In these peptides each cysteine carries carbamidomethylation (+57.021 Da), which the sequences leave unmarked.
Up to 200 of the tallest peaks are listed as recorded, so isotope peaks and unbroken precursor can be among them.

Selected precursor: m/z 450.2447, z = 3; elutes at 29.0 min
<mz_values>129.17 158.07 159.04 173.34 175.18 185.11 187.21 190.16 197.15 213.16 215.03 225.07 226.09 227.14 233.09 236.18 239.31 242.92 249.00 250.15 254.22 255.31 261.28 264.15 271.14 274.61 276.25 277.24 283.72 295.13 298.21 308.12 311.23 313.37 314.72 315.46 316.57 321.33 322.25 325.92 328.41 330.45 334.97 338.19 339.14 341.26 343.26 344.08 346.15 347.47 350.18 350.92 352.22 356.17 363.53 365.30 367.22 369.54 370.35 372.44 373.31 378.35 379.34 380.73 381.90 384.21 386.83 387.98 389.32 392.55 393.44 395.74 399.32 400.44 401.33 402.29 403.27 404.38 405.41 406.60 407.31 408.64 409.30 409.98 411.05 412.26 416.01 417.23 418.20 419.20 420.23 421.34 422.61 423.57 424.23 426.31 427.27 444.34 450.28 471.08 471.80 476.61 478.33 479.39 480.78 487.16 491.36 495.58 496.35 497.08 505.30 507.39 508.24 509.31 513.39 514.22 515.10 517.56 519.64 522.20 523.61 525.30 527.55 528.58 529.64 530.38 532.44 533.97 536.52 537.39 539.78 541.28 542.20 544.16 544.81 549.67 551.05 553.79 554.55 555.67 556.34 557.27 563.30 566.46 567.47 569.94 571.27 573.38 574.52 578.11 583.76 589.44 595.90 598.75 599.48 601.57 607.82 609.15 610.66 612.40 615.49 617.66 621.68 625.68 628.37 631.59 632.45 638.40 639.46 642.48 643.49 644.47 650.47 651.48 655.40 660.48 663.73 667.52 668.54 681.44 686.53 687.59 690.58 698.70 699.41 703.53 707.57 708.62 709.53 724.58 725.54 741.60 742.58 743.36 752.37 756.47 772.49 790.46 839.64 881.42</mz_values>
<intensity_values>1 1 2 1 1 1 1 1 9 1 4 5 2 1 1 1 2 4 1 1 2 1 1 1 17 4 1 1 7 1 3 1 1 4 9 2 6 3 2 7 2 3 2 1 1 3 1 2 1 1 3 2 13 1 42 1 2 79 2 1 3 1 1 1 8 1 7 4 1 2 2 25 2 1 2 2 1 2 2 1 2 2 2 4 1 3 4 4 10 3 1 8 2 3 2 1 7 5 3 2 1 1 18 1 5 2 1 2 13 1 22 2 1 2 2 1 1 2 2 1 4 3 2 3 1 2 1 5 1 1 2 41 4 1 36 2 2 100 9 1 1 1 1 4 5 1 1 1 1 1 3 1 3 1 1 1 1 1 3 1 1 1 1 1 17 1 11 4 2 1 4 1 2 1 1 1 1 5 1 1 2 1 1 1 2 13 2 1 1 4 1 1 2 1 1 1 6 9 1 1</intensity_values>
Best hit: ELPRPGASPPAEK
Confidence in the match: near certain
Modifications: none; Elemental formula: C59H97N17O19; Calculated monoisotopic mass: 1347.7147 Da; Error: -1.8 ppm; Bonds covered: 6 of 12; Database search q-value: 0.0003; Protein: GTP cyclohydrolase 1 (Gch1, Q05915); Organism: Mus musculus; Stretches of unproven order: E1-L2, P5-G6, P9-K13
Peak annotations:
541.28 → y_5
271.14 → y_5²⁺
628.37 → y_6
314.72 → y_6²⁺
505.30 → y_10²⁺
553.79 → y_11²⁺
369.54 → y_11³⁺
496.35 → b_4
650.47 → b_6
418.20 → y_9-H2O²⁺
544.81 → y_11-H2O²⁺
478.33 → b_4-H2O
632.45 → b_6-H2O
703.53 → b_7-H2O
352.22 → b_7-H2O²⁺
790.46 → b_8-H2O
395.74 → b_8-H2O²⁺
479.39 → b_4-H2O+i
542.20 → y_5+i
651.48 → b_6+i

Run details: Species listed for the study: Mus musculus and Rattus norvegicus. Sample conditions: material: brain membrane fraction; treatment: affinity purification with anti-TAFA2; method: Orbitrap Elite, CID top10. Enzyme: trypsin. Fragmentation was carried out by CID. The fragment scans are low resolution (about ±0.5 m/z).